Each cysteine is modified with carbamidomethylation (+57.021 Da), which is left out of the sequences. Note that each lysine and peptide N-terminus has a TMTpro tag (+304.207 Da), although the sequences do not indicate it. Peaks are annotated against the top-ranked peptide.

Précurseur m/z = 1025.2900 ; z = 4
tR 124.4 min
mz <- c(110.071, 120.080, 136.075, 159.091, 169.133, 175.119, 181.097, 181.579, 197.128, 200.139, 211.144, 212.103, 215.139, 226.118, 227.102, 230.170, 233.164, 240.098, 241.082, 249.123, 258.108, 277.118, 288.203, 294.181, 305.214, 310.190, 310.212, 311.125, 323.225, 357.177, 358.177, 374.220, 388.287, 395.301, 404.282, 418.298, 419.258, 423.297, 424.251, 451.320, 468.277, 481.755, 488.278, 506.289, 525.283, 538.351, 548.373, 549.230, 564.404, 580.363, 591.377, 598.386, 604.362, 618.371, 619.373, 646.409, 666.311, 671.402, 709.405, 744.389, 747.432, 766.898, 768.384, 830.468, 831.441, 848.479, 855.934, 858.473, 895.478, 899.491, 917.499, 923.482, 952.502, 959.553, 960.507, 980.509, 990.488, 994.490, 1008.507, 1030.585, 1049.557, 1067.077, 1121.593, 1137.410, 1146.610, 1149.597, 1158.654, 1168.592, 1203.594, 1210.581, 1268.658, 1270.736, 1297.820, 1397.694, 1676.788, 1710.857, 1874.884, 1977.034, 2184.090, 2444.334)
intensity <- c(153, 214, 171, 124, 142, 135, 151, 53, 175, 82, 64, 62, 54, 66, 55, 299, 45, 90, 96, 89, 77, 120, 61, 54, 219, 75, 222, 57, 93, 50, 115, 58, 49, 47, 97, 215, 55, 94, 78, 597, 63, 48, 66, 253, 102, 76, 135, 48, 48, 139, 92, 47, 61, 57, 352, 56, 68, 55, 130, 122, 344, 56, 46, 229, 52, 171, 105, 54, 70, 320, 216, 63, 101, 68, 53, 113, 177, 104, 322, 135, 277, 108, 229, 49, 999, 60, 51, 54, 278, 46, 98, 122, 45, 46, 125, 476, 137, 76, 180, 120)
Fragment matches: y1 (451.32), y2 (580.36), y3 (709.41), y4 (895.48), y5 (952.50), y6 (1049.56), y6++ (525.28), y7 (1146.61), b2 (419.26), b3 (506.29), b4 (619.37), b5 (747.43), b6 (848.48), b7 (1008.51), b8 (1121.59), b9 (1268.66), b10 (1397.69), b12 (1676.79), b14 (1874.88), b17 (2184.09), b3-H2O (488.28), b6-H2O (830.47), a4 (591.38), a7 (980.51), int PV-CO (169.13), int PV (197.13), int LP (211.14), int TL (215.14), int QP (226.12), int FE-CO (249.12), int FE (277.12), int LPV (310.21), int LPVL (423.30), immonium F (120.08), immonium W (159.09), tag ion (305.21)
Putative IDs: {"GGSLQTCIFEEQPTLPVLLPTSSGLPPGWEEK with a sodium ion in place of a proton (+21.982 Da); the site is not settled": "90%"}
Measured neutral mass: 4097.131 Da

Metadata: Sample organism: Mus musculus. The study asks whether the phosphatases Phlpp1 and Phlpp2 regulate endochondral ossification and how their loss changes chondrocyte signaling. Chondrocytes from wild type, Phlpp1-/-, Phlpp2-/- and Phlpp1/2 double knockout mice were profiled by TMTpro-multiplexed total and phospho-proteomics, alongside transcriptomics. Recorded for this sample: material: chondrocytes; extract: total protein (unenriched); fraction: 07. Digested with trypsin. Source instrument: Orbitrap Fusion Lumos.